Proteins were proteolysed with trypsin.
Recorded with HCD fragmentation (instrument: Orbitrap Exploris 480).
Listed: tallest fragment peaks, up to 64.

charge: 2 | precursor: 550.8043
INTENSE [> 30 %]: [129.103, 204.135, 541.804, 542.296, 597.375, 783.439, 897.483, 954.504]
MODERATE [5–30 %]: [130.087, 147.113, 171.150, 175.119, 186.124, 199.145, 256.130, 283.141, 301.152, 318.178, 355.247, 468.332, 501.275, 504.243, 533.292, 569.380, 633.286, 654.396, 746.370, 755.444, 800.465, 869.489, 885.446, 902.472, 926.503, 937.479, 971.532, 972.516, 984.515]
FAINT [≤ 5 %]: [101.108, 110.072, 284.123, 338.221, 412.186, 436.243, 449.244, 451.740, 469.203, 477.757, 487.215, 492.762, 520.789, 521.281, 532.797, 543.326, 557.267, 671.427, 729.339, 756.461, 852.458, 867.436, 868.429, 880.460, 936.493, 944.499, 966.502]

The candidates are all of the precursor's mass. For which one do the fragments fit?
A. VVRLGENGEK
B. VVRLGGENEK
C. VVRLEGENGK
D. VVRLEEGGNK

C - VVRLEGENGK. Matches among the b and y ions: 12 for A, 11 for B, 19 for C and 15 for D.

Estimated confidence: 0.90
Labelled peaks: immonium K (101.108), y1-H2O+ (129.103), y1-NH3+ (130.087), y1+ (147.113), a2+ (171.150), y2-H2O+ (186.124), b2+ (199.145), y2+ (204.135), y3-NH3+ (301.152), y3+ (318.178), b3-NH3+ (338.221), b3+ (355.247), b8++ (449.244), y8++ (451.740), b4+ (468.332), b9++ (477.757), y5-NH3+ (487.215), y9-NH3++ (492.762), y9++ (501.275), y5+ (504.243), parent-H2O++ (541.804), parent-NH3++ (542.296), a5+ (569.380), b5+ (597.375), y6+ (633.286), b6+ (654.396), y7-NH3+ (729.339), y7+ (746.370), a7+ (755.444), b7+ (783.439), a8+ (869.489), b8-NH3+ (880.460), y8-NH3+ (885.446), b8+ (897.483), y8+ (902.472), a9+ (926.503), b9-H2O+ (936.493), b9-NH3+ (937.479), b9+ (954.504), y9-NH3+ (984.515)